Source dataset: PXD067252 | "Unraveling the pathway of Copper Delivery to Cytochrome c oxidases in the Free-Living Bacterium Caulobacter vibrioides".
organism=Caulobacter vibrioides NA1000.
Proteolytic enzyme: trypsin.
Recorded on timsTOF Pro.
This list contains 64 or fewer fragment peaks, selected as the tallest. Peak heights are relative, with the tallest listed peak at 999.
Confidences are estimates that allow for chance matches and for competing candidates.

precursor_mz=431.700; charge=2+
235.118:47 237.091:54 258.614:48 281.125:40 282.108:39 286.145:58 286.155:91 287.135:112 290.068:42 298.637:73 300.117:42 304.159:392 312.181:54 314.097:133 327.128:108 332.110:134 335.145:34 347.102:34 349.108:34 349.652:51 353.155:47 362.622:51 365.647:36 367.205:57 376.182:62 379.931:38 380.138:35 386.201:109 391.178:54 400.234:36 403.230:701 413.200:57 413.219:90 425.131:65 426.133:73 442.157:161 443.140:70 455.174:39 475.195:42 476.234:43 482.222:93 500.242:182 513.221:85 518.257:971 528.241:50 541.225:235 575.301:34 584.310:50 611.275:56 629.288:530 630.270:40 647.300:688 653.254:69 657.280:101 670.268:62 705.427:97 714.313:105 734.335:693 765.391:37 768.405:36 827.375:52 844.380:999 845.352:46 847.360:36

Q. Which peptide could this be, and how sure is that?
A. QSEDVER
Confidence in the match: 0.99

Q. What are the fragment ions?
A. 518.26 is y4; 403.23 is y3; 734.34 is y6; 647.30 is y5; 629.29 is y5-H2O; 304.16 is y2; 541.23 is b5-H2O; 500.24 is y4-H2O; 442.16 is b4-H2O; 332.11 is internal SED; 314.10 is internal SED-H2O; 287.14 is y2-NH3; 386.20 is y3-NH3; 327.13 is b3-H2O; 286.16 is y2-H2O; 443.14 is b4-NH3; 670.27 is b6-H2O; 630.27 is y5-NH3

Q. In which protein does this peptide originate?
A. Photosensory histidine protein kinase LovK (lovK, A0A0H3C379), residues 228 to 234.

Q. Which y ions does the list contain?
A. y2, y3, y4, y5 and y6.